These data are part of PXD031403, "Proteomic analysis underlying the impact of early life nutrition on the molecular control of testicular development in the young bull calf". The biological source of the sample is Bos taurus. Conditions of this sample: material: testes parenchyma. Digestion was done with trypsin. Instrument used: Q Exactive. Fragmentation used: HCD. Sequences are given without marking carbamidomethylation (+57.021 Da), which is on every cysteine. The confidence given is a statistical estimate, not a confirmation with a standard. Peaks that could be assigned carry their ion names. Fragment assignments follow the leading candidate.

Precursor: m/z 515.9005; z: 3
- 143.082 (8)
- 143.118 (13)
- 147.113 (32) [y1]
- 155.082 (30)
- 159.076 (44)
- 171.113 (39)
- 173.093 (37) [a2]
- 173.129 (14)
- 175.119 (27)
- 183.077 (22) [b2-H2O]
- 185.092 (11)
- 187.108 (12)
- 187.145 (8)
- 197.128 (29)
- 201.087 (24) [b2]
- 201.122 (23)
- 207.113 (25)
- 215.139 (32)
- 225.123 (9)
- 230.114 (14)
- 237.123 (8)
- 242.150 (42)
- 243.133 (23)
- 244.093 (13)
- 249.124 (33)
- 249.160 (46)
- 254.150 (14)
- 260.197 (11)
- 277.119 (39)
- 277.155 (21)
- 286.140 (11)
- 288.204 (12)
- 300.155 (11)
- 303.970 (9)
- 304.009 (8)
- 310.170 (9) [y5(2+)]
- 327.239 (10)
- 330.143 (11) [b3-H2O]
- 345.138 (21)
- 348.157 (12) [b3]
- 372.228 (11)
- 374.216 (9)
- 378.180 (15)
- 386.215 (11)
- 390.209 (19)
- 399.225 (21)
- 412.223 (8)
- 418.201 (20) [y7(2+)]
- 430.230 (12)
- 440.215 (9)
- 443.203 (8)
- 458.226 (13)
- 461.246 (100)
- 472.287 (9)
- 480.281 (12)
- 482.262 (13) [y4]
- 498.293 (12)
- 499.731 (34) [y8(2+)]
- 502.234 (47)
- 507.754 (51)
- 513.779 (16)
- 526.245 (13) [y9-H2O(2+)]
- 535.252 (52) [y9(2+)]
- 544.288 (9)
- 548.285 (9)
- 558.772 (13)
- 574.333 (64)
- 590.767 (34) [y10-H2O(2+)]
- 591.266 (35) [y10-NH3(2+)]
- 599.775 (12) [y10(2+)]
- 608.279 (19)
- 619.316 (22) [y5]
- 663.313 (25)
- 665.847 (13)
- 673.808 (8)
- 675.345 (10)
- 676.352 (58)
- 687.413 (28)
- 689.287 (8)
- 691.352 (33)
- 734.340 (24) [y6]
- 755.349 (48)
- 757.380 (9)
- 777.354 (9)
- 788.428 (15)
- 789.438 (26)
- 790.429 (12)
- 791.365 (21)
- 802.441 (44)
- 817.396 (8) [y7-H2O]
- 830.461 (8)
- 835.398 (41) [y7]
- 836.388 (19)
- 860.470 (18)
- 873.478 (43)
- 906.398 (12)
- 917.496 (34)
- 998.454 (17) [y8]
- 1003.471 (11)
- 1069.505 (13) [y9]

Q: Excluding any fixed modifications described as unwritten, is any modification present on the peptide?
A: Negative.

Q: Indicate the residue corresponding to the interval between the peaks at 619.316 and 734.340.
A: The gap is 115.024, which matches aspartate (D), residue mass 115.027.

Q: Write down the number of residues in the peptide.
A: Number of residues: 13.

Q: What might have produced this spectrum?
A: EAFEAYTDHATYK [very high]

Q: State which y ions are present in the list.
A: y1, y4, y5, y6, y7, y8, y9 and y10.

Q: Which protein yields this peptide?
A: Plexin-B2 (PLXNB2, G3X755), residues 290 to 302.